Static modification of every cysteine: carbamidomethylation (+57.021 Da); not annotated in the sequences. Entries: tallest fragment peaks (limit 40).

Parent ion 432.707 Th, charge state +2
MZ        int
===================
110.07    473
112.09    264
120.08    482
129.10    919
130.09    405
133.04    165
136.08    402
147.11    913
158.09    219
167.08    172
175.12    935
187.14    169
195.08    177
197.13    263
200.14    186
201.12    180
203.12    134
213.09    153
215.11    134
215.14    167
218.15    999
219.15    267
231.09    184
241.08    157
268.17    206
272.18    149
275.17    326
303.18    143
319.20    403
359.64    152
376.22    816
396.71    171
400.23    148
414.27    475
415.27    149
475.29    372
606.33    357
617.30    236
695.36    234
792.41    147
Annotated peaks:
218.15: y(2)
129.10: y(1)-H2O
147.11: y(1)
376.22: y(4)
130.09: y(1)-NH3
475.29: y(5)
606.33: y(6)
275.17: y(3)
200.14: y(2)-H2O
231.09: a(2)
201.12: y(2)-NH3
241.08: b(2)-H2O
Proposed peptides:
#1 EEMVTGAK: 90%
Elemental formula: C35H61N9O14S
Monoisotopic mass: 863.4059 Da
From protein: E3 ubiquitin-protein ligase synoviolin (Syvn1, Q9DBY1)
Location: 296-303

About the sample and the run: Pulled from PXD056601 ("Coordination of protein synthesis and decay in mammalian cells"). Derived from Mus musculus. Proteins were cut into peptides with trypsin. Instrument = Orbitrap Exploris 480; fragmentation = HCD.